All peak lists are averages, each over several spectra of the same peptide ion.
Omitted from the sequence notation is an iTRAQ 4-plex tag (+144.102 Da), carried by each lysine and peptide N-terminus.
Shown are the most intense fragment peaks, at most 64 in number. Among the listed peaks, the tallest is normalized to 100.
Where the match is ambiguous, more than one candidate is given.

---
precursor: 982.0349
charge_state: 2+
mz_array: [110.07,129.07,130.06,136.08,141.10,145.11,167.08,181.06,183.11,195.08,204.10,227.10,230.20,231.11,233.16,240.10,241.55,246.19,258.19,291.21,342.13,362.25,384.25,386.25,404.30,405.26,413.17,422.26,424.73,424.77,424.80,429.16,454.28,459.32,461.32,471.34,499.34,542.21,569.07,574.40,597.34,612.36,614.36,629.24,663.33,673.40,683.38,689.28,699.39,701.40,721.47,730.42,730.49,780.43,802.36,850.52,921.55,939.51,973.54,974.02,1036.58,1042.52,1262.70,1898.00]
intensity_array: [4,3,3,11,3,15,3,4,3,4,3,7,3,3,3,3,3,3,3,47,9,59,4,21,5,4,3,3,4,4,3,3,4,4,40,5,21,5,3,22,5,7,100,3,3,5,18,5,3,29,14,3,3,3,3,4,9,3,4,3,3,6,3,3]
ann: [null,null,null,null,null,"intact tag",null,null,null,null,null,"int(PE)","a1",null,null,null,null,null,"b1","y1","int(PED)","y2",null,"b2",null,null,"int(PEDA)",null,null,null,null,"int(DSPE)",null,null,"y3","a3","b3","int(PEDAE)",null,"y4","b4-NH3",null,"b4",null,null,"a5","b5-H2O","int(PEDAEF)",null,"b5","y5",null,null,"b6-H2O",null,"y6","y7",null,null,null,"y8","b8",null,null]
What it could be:
- LQLDSPEDAEFIVAK - 99%
Chemical formula: C83[13C]6H143N19[15N]2O28 | Explained intensity: 78% | Residues whose order the peaks leave open: P6-E7

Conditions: Sample species: Plasmodium falciparum. Fragmentation type: HCD.